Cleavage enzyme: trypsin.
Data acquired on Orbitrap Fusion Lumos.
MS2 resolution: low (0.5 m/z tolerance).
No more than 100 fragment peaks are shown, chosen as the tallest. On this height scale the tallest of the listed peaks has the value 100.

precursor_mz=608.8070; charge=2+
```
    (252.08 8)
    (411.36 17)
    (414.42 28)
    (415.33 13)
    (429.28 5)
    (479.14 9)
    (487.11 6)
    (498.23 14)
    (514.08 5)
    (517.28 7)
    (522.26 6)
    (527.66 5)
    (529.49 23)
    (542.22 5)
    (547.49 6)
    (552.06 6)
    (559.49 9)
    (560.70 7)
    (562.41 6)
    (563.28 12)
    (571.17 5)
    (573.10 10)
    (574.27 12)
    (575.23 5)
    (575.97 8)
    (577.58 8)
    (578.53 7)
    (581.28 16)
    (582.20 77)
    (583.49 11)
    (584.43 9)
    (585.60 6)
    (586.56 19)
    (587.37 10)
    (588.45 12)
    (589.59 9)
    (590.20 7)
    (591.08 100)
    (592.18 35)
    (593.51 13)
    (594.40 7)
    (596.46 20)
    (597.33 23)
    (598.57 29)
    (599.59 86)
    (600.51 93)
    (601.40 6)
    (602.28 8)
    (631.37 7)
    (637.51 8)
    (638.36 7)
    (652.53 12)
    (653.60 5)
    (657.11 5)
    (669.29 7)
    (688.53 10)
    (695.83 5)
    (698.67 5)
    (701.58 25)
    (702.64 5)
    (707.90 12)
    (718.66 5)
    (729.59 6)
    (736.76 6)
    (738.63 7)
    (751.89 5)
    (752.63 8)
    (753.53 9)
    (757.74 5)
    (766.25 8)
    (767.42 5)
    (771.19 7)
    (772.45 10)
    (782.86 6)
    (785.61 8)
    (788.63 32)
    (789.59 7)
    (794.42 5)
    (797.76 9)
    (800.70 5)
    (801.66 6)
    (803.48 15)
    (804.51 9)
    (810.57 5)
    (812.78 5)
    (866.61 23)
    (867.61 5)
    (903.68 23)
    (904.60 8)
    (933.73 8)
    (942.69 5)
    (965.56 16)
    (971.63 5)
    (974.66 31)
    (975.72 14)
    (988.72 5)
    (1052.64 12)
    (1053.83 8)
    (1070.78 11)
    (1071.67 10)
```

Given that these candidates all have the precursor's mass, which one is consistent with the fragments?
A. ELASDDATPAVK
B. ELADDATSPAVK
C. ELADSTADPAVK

Final answer: C, ELADSTADPAVK. Matches (b and y ions) = 10 for A, 9 for B and 12 for C.

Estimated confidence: 99%
Fragment assignments: [(411.36, "b(4)-18"), (414.42, "y(4)"), (429.28, "b(4)"), (529.49, "y(5)"), (583.49, "y(6)-17"), (599.59, "p-18(2+)"), (600.51, "y(6)"), (601.40, "y(6) iso1"), (688.53, "b(7)"), (701.58, "y(7)"), (702.64, "y(7) iso1"), (788.63, "y(8)"), (789.59, "y(8) iso1"), (803.48, "b(8)"), (804.51, "b(8) iso1"), (903.68, "y(9)"), (904.60, "y(9) iso1"), (971.63, "b(10)"), (974.66, "y(10)"), (975.72, "y(10) iso1"), (1052.64, "b(11)-18"), (1053.83, "b(11)-18 iso1"), (1070.78, "b(11) or y(11)-17")]